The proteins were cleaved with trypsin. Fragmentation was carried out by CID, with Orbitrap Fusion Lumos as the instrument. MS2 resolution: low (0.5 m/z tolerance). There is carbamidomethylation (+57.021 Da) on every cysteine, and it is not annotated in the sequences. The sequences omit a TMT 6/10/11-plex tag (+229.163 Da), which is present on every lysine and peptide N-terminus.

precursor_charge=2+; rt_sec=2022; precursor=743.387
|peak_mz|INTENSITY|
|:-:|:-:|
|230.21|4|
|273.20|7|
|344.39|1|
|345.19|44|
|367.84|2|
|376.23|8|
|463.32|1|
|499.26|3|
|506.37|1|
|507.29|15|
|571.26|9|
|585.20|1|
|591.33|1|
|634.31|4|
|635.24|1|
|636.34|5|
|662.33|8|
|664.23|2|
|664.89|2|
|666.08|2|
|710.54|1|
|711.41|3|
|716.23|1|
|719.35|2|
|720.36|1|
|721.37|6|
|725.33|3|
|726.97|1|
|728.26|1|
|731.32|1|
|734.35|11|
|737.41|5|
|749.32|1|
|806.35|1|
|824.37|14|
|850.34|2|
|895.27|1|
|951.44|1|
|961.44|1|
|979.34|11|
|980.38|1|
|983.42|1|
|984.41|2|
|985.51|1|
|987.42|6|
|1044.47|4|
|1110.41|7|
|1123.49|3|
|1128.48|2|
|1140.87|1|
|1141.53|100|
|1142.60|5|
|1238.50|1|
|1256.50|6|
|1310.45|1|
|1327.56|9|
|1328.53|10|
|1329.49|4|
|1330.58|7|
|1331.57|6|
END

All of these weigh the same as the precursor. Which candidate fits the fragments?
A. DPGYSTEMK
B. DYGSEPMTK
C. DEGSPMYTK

The answer is A, DPGYSTEMK. b and y ions matched in the spectrum: 16 for A, 5 for B and 6 for C.

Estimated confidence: firm, 99%
Matched peaks: 345.19 (b1); 376.23 (y1); 499.26 (b3); 507.29 (y2); 571.26 (y8^2+); 634.31 (a4); 636.34 (y3); 662.33 (b4); 721.37 (a5); 734.35 (p-H2O^2+); 737.41 (y4); 749.32 (b5); 824.37 (y5); 850.34 (b6); 979.34 (b7); 980.38 (b7 iso1); 987.42 (y6); 1044.47 (y7); 1110.41 (b8); 1123.49 (y8-H2O); 1141.53 (y8); 1142.60 (y8 iso1)